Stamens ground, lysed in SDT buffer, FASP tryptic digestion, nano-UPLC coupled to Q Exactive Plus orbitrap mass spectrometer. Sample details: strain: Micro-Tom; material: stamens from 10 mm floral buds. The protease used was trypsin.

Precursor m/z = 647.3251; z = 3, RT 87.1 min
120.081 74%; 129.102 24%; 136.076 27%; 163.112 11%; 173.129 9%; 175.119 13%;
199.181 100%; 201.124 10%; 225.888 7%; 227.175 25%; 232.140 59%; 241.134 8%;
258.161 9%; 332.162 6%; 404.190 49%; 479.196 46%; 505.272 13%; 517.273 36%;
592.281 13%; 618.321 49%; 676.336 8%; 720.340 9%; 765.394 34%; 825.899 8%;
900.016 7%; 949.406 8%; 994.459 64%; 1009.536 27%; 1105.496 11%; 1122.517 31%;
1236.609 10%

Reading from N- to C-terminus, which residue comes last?
R = arginine.

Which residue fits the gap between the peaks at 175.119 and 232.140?
Here the gap is 57.021, a match for glycine (G) with its residue mass of 57.021.

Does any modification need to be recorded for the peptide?
Yes, list oxidation on M6.

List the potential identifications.
IIPSFM[Oxidation]IQGGDFTLGDGR
Assignment confidence: 0.99

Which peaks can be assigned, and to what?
[(120.08, "immonium F"), (175.12, "y1"), (199.18, "a2"), (227.18, "b2"), (232.14, "y2"), (332.16, "int. PSF"), (404.19, "y4"), (479.20, "int. PSFM[Oxidation]"), (517.27, "y5"), (592.28, "int. PSFM[Oxidation]I"), (618.32, "y6"), (720.34, "int. PSFM[Oxidation]IQ"), (765.39, "y7"), (994.46, "y10"), (1105.50, "y11-NH3"), (1122.52, "y11")]